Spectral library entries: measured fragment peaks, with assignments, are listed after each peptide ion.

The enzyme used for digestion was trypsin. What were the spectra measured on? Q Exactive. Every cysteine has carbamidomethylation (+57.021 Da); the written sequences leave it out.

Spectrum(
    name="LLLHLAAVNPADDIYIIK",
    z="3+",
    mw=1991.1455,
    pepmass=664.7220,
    mz=[102.055, 104.053, 110.071, 115.086, 120.080, 129.102, 130.086, 136.075, 141.102, 143.081, 147.112, 166.964, 169.097, 171.111, 175.118, 183.149, 198.085, 199.180, 201.123, 215.138, 216.097, 217.080, 223.156, 227.175, 229.117, 230.074, 243.133, 251.149, 255.144, 260.195, 272.170, 284.123, 317.224, 322.187, 322.760, 341.183, 344.144, 348.124, 355.713, 364.231, 371.239, 373.279, 392.179, 399.151, 405.186, 435.270, 449.320, 477.318, 500.283, 548.354, 590.401, 613.367, 619.393, 639.524, 661.437, 675.298, 710.416, 732.472, 781.457, 945.581, 950.531, 1525.241, 1743.953, 2012.295],
    y=[77, 124, 591, 85, 379, 452, 351, 427, 282, 70, 465, 153, 102, 85, 218, 178, 77, 673, 392, 146, 76, 112, 195, 385, 110, 67, 94, 220, 115, 190, 139, 176, 99, 89, 80, 125, 300, 76, 85, 181, 75, 120, 85, 217, 78, 75, 110, 333, 316, 188, 188, 130, 123, 94, 140, 193, 1000, 488, 125, 153, 101, 127, 148, 125],
    label=["", "", "imm(H)", "", "", "y1-H2O", "y1-NH3", "imm(Y)", "", "", "y1", "", "", "", "", "", "", "a2", "", "", "", "", "", "b2", "", "", "", "", "", "y2", "", "internal PAD", "", "internal HLA", "", "", "internal DDI", "", "", "internal LLH", "", "y3", "internal DIY", "internal PADD", "", "internal LHLA", "a4", "b4", "", "", "b5", "", "", "", "b6", "internal PADDIY", "", "b7", "", "b9", "", "", "", ""]
)
Assignment confidence: 0.99

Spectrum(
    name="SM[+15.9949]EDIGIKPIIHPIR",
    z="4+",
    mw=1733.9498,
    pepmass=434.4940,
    mz=[102.055, 110.071, 120.080, 127.086, 129.102, 130.085, 136.039, 136.075, 141.102, 143.081, 143.117, 147.112, 153.065, 154.050, 157.132, 158.093, 159.077, 166.061, 169.097, 170.059, 171.076, 173.128, 175.118, 183.149, 186.123, 187.143, 193.131, 199.179, 200.038, 201.122, 210.950, 211.143, 213.088, 214.118, 217.081, 235.074, 261.660, 272.126, 279.132, 288.202, 312.153, 317.173, 317.217, 324.227, 339.239, 368.229, 385.255, 415.142, 423.274, 442.450, 461.283, 479.699, 484.324, 487.321, 522.314, 558.357, 622.433, 635.396, 657.429, 845.535, 1083.474, 1169.646, 1203.080, 1666.713],
    y=[24, 812, 263, 55, 1000, 145, 35, 202, 131, 149, 60, 217, 35, 215, 33, 26, 36, 33, 163, 26, 226, 133, 324, 406, 525, 31, 189, 30, 30, 116, 50, 195, 31, 134, 25, 41, 103, 25, 61, 131, 24, 47, 59, 26, 64, 93, 748, 44, 180, 65, 31, 34, 71, 134, 231, 183, 37, 287, 393, 333, 37, 39, 42, 40],
    label=["imm(E)", "imm(H)", "", "", "", "", "", "", "", "", "", "", "", "", "", "y1-NH3", "", "", "", "", "b2-CH4SO", "", "y1", "", "", "", "y3(2+)", "", "", "", "", "", "", "", "", "b2", "y4(2+)", "", "", "y2", "", "", "", "internal PII", "internal IKP", "y3-NH3", "y3", "b4-CH4SO", "y7(2+)", "", "internal PIIH", "", "", "y8(2+)", "y4", "", "", "y5", "", "y7", "", "", "", ""]
)
Assignment confidence: 0.99